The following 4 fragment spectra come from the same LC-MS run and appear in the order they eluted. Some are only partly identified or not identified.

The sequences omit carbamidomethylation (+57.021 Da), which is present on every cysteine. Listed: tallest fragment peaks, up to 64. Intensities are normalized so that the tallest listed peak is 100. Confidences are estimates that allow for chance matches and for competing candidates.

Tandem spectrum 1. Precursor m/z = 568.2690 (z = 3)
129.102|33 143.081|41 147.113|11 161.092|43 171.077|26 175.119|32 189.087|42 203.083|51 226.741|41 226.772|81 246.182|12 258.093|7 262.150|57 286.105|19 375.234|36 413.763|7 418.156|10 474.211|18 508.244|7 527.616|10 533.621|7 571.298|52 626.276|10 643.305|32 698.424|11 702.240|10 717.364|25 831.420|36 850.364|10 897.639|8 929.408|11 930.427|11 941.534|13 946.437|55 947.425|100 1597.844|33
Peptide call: KEN[Deamidated]GVNIPCAEEDVK
Confidence in the match: 0.65
Alternatives: KENGVN[Deamidated]IPCAEEDVK (prob. 0.05)
Observed mass: 1701.785 Da
Peak labels (first sequence): 147.113 [y1]; 246.182 [y2]; 850.364 [y7]; 474.211 [y8++]; 643.305 [b6]; 129.102 [y1-H2O]; 929.408 [y8-H2O]; 626.276 [b6-NH3]; 702.240 [int. PCAEED]

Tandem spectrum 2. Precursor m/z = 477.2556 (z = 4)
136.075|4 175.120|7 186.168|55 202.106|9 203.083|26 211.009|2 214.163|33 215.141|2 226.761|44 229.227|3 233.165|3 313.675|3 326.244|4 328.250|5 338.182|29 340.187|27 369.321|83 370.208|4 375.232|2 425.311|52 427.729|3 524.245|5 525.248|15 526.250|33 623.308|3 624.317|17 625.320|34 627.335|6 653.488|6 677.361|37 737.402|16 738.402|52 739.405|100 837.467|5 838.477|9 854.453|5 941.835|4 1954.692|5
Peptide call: KPEIQN[Deamidated]EIVDLHNSLR
Confidence in the match: 0.40
Alternatives: KPEIQ[Deamidated]NEIVDLHNSLR (prob. 0.15)
Observed mass: 1904.993 Da
Peak labels (first sequence): 175.120 [y1]; 375.232 [y3]; 313.675 [y5++]; 370.208 [y6++]; 854.453 [y7]; 427.729 [y7++]

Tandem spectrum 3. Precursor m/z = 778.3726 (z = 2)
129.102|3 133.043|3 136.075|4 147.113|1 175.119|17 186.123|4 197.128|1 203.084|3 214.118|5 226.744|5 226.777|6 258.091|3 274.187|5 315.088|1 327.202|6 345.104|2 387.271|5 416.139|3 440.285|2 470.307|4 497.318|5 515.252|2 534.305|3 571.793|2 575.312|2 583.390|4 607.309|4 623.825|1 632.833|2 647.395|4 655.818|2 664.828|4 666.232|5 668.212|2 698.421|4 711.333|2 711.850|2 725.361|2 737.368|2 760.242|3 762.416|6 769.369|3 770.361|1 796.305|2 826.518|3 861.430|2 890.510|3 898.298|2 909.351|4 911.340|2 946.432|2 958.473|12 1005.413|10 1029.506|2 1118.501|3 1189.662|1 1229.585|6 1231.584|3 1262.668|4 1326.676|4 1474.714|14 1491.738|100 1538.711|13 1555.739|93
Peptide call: NDDALDKDLM[Oxidation]LVR with a sodium ion in place of a proton (+21.982 Da); the site is not settled
Confidence in the match: 0.90
Observed mass: 1554.731 Da
Peak labels: 175.119 [y1]; 274.187 [y2]; 387.271 [y3]; 534.305 [y4]; 647.395 [y5]; 762.416 [y6]; 890.510 [y7]; 1189.662 [y10]; 1326.676 [y11]; 666.232 [b6]; 909.351 [b8]; 470.307 [y4-CH4SO]; 583.390 [y5-CH4SO]; 698.421 [y6-CH4SO]; 826.518 [y7-CH4SO]; 1262.668 [y11-CH4SO]; 1005.413 [b9-NH3]; 769.369 [precursor-H2O++]; 1555.739 [precursor]

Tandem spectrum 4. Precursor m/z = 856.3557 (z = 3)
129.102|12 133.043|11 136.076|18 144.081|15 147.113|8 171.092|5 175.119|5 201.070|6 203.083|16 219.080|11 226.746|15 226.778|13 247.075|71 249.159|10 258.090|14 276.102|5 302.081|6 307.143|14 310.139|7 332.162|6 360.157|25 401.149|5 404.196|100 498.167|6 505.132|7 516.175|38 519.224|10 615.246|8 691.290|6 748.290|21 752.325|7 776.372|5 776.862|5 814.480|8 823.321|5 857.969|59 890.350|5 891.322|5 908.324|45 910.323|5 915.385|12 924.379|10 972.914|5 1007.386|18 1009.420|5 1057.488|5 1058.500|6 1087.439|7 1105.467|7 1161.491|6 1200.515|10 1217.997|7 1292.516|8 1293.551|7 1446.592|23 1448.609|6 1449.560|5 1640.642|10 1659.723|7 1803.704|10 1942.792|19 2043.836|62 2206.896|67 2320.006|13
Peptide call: MDIYTYSREN[Deamidated]GDIVCGGDDPCK at M+1
Confidence in the match: 0.90
Bond coverage: 14 of 21; From protein: BATXPLA5 (A0A1L8D602); Observed mass: 2566.045 Da (M+1 peak); Order taken from the database: Y6-N10, G11-D12, G16-D18
Peak labels: 147.113 [y1]; 307.143 [y2]; 404.196 [y3]; 519.224 [y4]; 748.290 [y7]; 908.324 [y8]; 1007.386 [y9]; 1292.516 [y12]; 1942.792 [y17]; 2043.836 [y18]; 2206.896 [y19]; 2320.006 [y20]; 1217.997 [y21++]; 247.075 [b2]; 360.157 [b3]; 1446.592 [b12]; 129.102 [y1-H2O]; 219.080 [a2]; 332.162 [a3]; 258.090 [int. PC]; 133.043 [imm(C(cam))]; 136.076 [imm(Y)]

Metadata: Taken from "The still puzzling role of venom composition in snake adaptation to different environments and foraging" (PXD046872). Pooled venom per species (30 µg) reduced, alkylated, FASP trypsin digestion, StageTip C18 desalting; 100 ng injected in triplicate on PepMap Neo C18 nanoLC, Orbitrap Exploris 480, positive DDA top-20 HCD. For digestion, trypsin was used. Instrument: Orbitrap Exploris 480.